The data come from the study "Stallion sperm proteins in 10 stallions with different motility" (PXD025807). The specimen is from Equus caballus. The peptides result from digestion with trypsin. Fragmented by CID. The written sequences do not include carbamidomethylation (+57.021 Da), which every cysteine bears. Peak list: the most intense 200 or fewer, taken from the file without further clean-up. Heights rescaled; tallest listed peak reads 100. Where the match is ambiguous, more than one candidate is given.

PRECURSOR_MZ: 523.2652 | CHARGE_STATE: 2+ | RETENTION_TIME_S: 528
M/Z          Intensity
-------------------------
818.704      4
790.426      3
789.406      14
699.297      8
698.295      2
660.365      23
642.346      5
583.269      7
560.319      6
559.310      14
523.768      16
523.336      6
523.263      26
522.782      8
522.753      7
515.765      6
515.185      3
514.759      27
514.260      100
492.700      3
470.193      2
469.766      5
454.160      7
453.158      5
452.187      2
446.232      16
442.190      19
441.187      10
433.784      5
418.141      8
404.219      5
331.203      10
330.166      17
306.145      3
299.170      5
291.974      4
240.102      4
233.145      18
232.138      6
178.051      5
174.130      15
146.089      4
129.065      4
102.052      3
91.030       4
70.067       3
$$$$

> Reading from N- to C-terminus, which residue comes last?
R (arginine).

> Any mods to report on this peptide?
None to report.

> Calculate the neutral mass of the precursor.
1044.516 Da, where the mass equals 2 times (m/z − 1.00728).

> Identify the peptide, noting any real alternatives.
QQETLDVGR
Certainty: 0.99

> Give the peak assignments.
y2 232.138, b2-NH3 240.102, y3 331.203, y4 446.232, b4-NH3 470.193, precursor-H2O++ 514.260, precursor-H2O++ 13C 514.759, precursor++ 523.263, precursor++ 13C 523.768, y5 559.310, y5 13C 560.319, b5-NH3 583.269, y6-H2O 642.346, y6 660.365, b6-NH3 698.295, y7 789.406

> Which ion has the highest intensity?
Identity of m/z 514.260: precursor-H2O++ - the whole peptide after loss of water.

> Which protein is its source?
Ciliary microtubule inner protein 2A (CIMIP2A, F6ZE89), residues 193 to 201.

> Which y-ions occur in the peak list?
y2, y3, y4, y5, y6 and y7.